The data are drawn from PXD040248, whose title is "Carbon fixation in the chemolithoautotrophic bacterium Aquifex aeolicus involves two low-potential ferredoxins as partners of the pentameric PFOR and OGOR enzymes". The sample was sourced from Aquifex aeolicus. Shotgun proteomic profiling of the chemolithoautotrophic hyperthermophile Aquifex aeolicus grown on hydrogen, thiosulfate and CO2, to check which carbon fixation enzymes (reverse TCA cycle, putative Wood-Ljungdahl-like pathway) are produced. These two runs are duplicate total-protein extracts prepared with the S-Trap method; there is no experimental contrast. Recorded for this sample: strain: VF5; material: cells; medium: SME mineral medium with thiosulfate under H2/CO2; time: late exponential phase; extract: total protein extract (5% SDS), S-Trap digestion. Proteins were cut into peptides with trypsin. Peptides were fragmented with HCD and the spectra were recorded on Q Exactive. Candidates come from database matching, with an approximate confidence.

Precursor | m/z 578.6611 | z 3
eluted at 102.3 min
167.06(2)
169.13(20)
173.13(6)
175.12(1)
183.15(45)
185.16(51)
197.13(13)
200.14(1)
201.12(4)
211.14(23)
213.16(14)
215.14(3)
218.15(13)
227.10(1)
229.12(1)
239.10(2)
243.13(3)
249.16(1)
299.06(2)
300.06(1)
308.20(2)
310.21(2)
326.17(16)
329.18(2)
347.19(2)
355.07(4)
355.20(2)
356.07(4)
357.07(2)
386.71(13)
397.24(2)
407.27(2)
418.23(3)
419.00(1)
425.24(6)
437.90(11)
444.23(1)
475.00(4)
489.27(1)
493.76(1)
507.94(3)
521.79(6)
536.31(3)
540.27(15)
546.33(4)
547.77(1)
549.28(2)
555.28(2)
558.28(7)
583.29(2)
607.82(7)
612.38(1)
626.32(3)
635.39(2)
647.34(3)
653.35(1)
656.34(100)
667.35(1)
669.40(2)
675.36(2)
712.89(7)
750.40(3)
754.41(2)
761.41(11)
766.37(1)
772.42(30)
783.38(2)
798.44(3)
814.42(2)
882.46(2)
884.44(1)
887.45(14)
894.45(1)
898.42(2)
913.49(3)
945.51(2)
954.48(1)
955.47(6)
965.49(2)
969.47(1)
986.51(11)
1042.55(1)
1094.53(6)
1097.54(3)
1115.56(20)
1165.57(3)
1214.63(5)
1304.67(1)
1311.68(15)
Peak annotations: 218.15 -> y2+ +AK | 347.19 -> y3+ +E | 418.23 -> y4+ +A | 546.33 -> y5+ +K | 675.36 -> y6+ +E | 772.42 -> y7+ +P | 386.71 -> y7++ | 887.45 -> y8+ +D | 444.23 -> y8++ | 986.51 -> y9+ +V | 493.76 -> y9++ | 1115.56 -> y10+ +E | 558.28 -> y10++ | 1214.63 -> y11+ +V | 607.82 -> y11++ | 1311.68 -> y12+ +P | 656.34 -> y12++ | 712.89 -> y13++ +L | 761.41 -> y14++ +P | 507.94 -> y14+++ | 213.16 -> b2+ +VI | 310.21 -> b3+ +P | 200.14 -> y2-H2O+ | 201.12 -> y2-NH3+ | 329.18 -> y3-H2O+ | 754.41 -> y7-H2O+ | 1097.54 -> y10-H2O+ | 549.28 -> y10-H2O++ | 647.34 -> y12-H2O++ | 750.40 -> b14-NH3++ | 185.16 -> a2+ | 169.13 -> internal PV-CO | 183.15 -> internal IP-CO | 197.13 -> internal PV | 211.14 -> internal IP | 227.10 -> internal PE | 229.12 -> internal VE | 308.20 -> internal PLP | 326.17 -> internal PVE | 355.20 -> internal PEK | 407.27 -> internal PLPV | 425.24 -> internal PVEV | 536.31 -> internal PLPVE | 540.27 -> internal PVEVD | 555.28 -> internal PEKAE
Candidates:
- VIPLPVEVDPEKAEAK - near certain
Mods: none
Elemental formula: C79H132N18O25
Calculated monoisotopic mass: 1732.9611 Da
Error: +0.2 ppm
Matched intensity: 82%
Cleavages seen: 13 of 15
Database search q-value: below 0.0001
Precursor neutral mass: 1732.961 Da